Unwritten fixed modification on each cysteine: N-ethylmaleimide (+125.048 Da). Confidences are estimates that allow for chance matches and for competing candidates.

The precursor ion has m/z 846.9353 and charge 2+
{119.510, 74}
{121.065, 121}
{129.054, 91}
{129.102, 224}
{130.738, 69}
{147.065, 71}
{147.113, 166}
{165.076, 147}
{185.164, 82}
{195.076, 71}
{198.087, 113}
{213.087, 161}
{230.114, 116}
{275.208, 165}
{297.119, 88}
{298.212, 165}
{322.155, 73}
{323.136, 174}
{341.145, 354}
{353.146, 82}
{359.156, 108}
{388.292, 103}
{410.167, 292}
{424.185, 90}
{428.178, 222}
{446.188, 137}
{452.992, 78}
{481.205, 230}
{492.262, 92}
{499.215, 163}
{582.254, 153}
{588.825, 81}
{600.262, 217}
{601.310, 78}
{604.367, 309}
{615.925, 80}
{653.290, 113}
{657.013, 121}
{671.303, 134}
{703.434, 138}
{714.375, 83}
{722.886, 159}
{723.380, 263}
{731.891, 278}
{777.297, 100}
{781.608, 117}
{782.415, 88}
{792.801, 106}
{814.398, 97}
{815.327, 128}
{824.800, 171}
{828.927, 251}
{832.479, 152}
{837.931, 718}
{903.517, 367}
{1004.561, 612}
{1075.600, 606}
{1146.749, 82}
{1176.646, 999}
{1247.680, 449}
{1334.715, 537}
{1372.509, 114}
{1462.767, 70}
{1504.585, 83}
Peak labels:
147.113: y1
275.208: y2
388.292: y3
604.367: y5
703.434: y6
832.479: y7
903.517: y8
1004.561: y9
1075.600: y10
1176.646: y11
588.825: y11^2
1247.680: y12
1334.715: y13
1462.767: y14
731.891: y14^2
782.415: y15^2
359.156: b3
446.188: b4
129.102: y1-H2O
722.886: y14-H2O^2
723.380: y14-NH3^2
213.087: b2-H2O
341.145: b3-H2O
428.178: b4-H2O
499.215: b5-H2O
600.262: b6-H2O
671.303: b7-H2O
837.931: prec-H2O^2
230.114: internal TQ
Sequence: ETQSATATAEVSELKK (prob. 99%)
Mods: none
Share of listed intensity explained: 66%
Backbone bonds with an ion: 14 of 15
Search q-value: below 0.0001
Protein: Golgin-245 (Golgin245, Q9W1R3)
Organism: Drosophila melanogaster
Precursor neutral mass: 1691.856 Da
Residues whose order the peaks leave open: S12-E13

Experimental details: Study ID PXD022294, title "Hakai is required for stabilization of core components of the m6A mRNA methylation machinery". The sample material stems from Drosophila melanogaster. Recorded for this sample: strain: S2R+; material: cells; genotype: control knockdown (lacZ dsRNA). Proteins were digested with trypsin. The mass spectrometer used was Q Exactive Plus, with HCD as the fragmentation method.